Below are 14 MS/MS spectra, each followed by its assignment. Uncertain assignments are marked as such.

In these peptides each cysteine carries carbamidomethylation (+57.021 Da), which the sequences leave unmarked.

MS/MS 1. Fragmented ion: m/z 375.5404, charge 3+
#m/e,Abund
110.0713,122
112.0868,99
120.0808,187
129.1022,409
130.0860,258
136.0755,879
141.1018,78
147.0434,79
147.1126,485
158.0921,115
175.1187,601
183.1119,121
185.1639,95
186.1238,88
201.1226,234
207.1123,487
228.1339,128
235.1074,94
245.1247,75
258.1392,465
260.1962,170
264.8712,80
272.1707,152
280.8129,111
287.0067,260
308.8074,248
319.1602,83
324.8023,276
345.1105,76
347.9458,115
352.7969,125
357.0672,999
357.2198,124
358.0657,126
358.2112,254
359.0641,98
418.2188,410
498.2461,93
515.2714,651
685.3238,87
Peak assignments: none
Top candidate: unknown

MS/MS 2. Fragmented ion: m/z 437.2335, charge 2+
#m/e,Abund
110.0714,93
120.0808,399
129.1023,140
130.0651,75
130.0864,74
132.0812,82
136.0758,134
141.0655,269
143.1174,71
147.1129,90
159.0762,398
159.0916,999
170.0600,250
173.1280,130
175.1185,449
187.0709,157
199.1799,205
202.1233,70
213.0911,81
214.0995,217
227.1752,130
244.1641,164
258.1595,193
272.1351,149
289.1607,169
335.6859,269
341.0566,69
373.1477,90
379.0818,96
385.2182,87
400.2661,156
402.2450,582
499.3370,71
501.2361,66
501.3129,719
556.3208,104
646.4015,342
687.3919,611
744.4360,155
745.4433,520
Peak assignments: y1 +R at 175.12; y2 +N at 289.16; y3 +L at 402.25; y4 +V at 501.31; y5 +W at 687.39; b2 +GE at 187.07; b3 +W at 373.15; y2-NH3 at 272.14; y3-NH3 at 385.22; y5-NH3^2+ at 335.69; a2 at 159.08; imm(W) at 159.09
Top candidate: GEWVLNR
Estimated probability: 90%

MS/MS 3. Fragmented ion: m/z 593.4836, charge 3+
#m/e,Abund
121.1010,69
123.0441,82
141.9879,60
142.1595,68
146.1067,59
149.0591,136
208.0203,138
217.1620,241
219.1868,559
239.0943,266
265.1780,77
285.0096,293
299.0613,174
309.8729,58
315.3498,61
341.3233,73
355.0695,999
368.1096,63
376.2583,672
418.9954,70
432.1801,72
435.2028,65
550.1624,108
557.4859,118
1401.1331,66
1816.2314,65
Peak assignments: none
Top candidate: unidentified

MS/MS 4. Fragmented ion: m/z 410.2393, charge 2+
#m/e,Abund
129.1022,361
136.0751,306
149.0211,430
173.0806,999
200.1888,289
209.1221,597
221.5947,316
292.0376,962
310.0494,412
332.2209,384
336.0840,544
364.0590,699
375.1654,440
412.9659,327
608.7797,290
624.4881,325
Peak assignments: none
Top candidate: unidentified

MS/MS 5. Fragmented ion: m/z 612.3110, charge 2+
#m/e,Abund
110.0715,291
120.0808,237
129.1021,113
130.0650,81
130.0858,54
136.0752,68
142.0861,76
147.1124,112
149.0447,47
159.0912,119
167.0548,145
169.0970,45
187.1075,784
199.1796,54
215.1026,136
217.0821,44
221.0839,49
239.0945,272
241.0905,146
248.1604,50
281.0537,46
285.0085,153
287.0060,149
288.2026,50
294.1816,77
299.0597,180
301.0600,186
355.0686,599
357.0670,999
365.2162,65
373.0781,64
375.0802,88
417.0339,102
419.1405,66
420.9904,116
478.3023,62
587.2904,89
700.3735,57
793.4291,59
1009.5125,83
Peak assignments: y1 +K at 147.11; y2 +F at 294.18; y3 +A at 365.22; y4 +L at 478.30; y9 at 1009.51; b2 +DV at 215.10; y1-H2O at 129.10; y1-NH3 at 130.09; a2 at 187.11; internal DTSD at 419.14; imm(F) at 120.08
Top candidate: DVDTSDILAFK
Estimated probability: 90%

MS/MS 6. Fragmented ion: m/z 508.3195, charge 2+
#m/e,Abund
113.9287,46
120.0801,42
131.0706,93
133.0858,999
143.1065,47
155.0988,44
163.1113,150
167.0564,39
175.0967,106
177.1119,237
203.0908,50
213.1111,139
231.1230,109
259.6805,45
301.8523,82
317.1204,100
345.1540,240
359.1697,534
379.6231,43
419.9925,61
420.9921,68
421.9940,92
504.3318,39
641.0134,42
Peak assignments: none
Top candidate: not identified

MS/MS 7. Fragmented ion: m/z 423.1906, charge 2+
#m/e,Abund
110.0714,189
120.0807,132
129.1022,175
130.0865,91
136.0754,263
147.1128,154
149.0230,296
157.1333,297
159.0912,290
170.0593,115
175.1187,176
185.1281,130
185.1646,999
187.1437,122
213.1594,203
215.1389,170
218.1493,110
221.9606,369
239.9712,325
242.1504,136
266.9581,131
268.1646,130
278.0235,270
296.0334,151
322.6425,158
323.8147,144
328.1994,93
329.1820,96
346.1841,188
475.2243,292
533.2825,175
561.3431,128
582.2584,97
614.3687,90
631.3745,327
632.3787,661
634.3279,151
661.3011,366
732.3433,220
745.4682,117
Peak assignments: none
Top candidate: no reliable match

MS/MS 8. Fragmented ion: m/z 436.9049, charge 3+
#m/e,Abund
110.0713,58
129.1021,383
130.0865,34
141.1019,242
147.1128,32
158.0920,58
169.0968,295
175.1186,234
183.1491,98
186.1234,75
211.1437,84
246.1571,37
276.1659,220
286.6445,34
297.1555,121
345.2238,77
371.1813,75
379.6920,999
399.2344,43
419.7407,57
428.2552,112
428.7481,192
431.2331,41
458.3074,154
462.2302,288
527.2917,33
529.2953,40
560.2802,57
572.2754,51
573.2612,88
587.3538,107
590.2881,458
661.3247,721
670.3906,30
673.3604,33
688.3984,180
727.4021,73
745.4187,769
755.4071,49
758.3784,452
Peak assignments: none
Top candidate: no confident match

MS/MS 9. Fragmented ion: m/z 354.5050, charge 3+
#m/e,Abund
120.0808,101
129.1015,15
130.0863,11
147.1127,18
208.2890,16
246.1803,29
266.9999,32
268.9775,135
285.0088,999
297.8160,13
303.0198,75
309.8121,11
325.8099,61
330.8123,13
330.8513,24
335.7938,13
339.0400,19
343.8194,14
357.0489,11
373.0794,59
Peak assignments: none
Top candidate: no reliable match

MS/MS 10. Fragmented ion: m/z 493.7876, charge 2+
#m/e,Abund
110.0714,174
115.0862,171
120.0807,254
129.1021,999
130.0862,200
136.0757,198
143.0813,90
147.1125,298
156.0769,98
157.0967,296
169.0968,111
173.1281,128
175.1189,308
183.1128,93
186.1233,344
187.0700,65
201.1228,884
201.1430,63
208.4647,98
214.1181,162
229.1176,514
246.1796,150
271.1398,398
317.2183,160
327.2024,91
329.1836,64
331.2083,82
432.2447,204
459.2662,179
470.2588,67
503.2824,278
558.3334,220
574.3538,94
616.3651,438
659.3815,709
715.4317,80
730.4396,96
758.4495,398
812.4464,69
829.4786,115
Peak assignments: y1 +R at 175.12; y3 +GV at 331.21; y4 +Q at 459.27; y5 +V at 558.33; y6 +T at 659.38; y7 +V at 758.45; b2 +DL at 229.12; b8 at 812.45; a2 at 201.12; internal TVQ at 329.18
Top candidate: DLVTVQGVR
Estimated probability: 95%
Probable co-eluting peptide: GVNVLADAVK, charge 2, m/z 493.29; its peaks: y1 at 147.11; b2 at 157.10; y2 at 246.18; b3 at 271.14; y3 at 317.22; y4 at 432.24; y5 at 503.28; y6 at 616.37; y7 at 715.43; y8 at 829.48

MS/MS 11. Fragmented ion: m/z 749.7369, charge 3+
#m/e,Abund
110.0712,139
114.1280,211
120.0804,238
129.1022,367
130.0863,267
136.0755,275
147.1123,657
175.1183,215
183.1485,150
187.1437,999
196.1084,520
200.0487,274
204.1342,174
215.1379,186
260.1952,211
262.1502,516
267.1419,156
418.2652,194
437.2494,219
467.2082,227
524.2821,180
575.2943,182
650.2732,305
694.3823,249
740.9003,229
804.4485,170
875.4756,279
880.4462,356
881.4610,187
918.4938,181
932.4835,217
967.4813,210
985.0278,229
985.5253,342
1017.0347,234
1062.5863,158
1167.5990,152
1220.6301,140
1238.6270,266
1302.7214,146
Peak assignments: none
Top candidate: no reliable match

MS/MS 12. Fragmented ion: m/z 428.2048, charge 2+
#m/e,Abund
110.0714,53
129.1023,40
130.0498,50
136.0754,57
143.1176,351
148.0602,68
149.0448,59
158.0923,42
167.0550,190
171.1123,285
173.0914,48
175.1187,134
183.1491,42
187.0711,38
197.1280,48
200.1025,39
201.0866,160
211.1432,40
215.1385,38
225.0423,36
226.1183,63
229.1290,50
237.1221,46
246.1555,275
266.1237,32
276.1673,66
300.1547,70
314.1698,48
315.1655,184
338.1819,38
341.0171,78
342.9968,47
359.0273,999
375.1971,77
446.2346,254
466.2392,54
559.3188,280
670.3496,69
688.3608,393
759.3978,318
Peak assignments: y1-H2O at 129.10
Top candidate: MNTSFAGK
Estimated probability: 50%
Could also be: something else (50%)

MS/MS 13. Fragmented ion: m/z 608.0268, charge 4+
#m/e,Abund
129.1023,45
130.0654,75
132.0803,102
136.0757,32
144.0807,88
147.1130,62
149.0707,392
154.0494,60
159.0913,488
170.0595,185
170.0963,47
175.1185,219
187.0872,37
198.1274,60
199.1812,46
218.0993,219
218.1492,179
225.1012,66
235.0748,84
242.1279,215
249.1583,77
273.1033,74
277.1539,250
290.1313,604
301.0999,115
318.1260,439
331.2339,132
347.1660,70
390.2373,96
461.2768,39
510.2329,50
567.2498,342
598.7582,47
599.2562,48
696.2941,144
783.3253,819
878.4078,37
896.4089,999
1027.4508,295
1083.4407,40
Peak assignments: none
Top candidate: no peptide assigned

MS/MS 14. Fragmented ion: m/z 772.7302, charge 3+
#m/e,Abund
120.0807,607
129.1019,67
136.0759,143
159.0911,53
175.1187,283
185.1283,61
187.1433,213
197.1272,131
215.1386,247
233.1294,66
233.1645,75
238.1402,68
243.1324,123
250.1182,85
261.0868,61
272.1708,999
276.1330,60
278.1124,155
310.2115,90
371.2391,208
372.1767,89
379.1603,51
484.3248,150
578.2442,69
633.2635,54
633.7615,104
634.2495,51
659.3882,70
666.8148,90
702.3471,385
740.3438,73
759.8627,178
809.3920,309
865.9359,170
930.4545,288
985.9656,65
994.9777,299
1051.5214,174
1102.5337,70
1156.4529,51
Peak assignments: y1 +R at 175.12; y5 at 659.39; y12^2+ at 702.35; y13^2+ +D at 759.86; y14^2+ +V at 809.39; y15^2+ +I at 865.94; y16^2+ +E at 930.45; y17^2+ +E at 994.98; y18^2+ +I at 1051.52; b2 +LT at 215.14; y17-H2O^2+ at 985.97; b2-H2O at 197.13; b3-H2O at 310.21; a2 at 187.14; internal IE at 243.13; internal IEE at 372.18
Top candidate: LTIEEIVDAVNEESDTNLRR
Estimated probability: 90%

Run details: Cleaved with trypsin. Spectra from Q Exactive, fragmentation method HCD.